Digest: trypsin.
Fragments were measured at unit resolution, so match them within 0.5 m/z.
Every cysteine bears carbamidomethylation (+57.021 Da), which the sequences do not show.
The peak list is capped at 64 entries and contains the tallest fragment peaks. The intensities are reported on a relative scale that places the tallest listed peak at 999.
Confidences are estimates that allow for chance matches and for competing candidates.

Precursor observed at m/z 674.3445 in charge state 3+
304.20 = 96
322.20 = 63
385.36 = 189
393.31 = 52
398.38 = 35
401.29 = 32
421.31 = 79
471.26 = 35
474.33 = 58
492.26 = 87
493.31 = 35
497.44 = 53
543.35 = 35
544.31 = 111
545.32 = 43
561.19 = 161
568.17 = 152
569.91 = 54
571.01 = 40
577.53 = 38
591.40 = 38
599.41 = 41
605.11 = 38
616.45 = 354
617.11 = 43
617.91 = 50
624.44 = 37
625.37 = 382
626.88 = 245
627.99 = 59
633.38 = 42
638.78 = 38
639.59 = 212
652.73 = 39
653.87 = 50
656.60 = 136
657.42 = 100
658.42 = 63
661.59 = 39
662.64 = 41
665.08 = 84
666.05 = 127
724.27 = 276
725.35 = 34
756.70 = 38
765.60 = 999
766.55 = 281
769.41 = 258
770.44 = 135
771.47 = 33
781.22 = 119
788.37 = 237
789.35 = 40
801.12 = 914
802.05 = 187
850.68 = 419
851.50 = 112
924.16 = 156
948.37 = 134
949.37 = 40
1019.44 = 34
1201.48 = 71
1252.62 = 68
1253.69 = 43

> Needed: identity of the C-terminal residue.
Arginine (R).

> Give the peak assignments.
544.31 = y5; 769.41 = y7 +PQ; 385.36 = y7 2+; 605.11 = y11 2+; 765.60 = y14 2+ +PSH; 801.12 = y15 2+ +A; 850.68 = y16 2+ +V; 616.45 = y17 3+ +F; 322.20 = b3 +SSF; 421.31 = b4 +V; 492.26 = b5 +A; 1252.62 = b12; 626.88 = b12 2+; 788.37 = b15 2+ +PQP; 304.20 = b3-H2O; 474.33 = b5-H2O; 561.19 = b11-H2O 2+ or a6; 924.16 = y17 2+ or b18 2+; 493.31 = b5 isotope; 545.32 = y5 isotope; 770.44 = y7 isotope; 1253.69 = b12 isotope

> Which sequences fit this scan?
SSFVAPSHPTQIPQPQSGR
Reliability: 99%

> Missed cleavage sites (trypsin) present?
No site was missed.